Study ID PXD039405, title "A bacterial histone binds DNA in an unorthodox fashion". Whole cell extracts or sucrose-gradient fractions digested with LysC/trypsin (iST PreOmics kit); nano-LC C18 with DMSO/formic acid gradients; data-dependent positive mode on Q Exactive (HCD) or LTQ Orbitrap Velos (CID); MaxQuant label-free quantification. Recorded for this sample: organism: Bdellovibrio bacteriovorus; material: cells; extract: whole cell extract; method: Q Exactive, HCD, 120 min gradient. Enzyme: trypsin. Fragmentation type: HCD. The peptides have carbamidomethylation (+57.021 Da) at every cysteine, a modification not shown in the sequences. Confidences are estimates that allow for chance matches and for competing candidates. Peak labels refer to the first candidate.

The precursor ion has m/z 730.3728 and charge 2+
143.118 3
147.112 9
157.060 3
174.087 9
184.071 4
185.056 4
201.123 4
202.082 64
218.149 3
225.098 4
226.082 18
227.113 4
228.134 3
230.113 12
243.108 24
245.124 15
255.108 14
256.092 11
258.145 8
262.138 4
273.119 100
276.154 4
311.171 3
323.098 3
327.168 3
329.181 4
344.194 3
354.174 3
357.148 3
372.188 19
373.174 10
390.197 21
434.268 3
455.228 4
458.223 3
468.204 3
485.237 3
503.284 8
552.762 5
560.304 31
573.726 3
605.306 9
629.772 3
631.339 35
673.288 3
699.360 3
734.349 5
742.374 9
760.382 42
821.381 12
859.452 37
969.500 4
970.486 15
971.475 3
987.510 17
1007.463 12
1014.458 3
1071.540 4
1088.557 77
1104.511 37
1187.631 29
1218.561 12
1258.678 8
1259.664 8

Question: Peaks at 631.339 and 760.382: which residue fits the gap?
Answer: They sit 129.043 apart, and that matches glutamate (E) (residue mass 129.043).

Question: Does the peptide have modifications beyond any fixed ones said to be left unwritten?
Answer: No modification to report.

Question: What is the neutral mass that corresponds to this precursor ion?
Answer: The m/z less the proton mass (1.00728), all multiplied by 2, is 1458.731 Da.

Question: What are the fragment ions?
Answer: 147.11 (y1 +K), 276.15 (y2 +E), 390.20 (y3 +N), 503.28 (y4 +L), 560.30 (y5 +G), 631.34 (y6 +A), 760.38 (y7 +E), 859.45 (y8 +V), 987.51 (y9 +Q), 1088.56 (y10 +T), 1187.63 (y11 +V), 202.08 (b2 +NS), 273.12 (b3 +A), 372.19 (b4 +V), 258.15 (y2-H2O), 373.17 (y3-NH3), 742.37 (y7-H2O), 969.50 (y9-H2O), 970.49 (y9-NH3), 1071.54 (y10-NH3), 184.07 (b2-H2O), 185.06 (b2-NH3), 255.11 (b3-H2O), 256.09 (b3-NH3), 354.17 (b4-H2O), 455.23 (b5-H2O), 174.09 (a2), 245.12 (a3), 344.19 (a4), 201.12 (internal-VT), 228.13 (internal-QV), 230.11 (internal-TQ), 311.17 (internal-VTQ-H2O), 329.18 (internal-VTQ), 458.22 (internal-TQVE)

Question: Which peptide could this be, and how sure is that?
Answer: NSAVTQVEAGLNEK - very strong, 99%

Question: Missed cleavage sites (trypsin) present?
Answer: No, none.